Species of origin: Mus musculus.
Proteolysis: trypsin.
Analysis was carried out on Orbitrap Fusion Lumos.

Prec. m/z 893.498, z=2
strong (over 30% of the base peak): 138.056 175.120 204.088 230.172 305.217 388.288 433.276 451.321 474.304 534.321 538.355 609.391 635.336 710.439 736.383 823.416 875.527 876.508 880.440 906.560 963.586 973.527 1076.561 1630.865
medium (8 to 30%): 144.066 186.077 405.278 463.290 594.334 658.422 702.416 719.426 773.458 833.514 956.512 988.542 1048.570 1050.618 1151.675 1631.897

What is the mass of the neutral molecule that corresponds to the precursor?
It comes to 1784.981 Da, via (m/z − 1.00728) × 2.

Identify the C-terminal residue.
Lysine, written K.

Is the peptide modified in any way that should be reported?
Yes (a TMTpro tag on the N-terminus and a TMTpro tag on K12).

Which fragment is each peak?
451.321 -> y1+ +K(+304.21); 538.355 -> y2+ +S; 609.391 -> y3+ +A; 710.439 -> y4+ +T; 906.560 -> y6+ +PV; 963.586 -> y7+ +G; 1050.618 -> y8+ +S; 1151.675 -> y9+ +T; 433.276 -> b1+ +(+304.21)-Q; 635.336 -> b3+ +SD; 736.383 -> b4+ +T; 823.416 -> b5+ +S; 880.440 -> b6+ +G; 1076.561 -> b8+ +PV; 405.278 -> a1+; 1048.570 -> a8+; 305.217 -> whole tag

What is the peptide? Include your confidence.
#1 (+304.21)-QSDTSGPVTASK(+304.21), probability 0.99

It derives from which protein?
Huntingtin (Htt, P42859), residues 1192 to 1203.

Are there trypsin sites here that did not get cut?
Zero.

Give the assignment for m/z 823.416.
What appears at m/z 823.416 is b5+, namely the first 5 residues (QSDTS), charge 1+.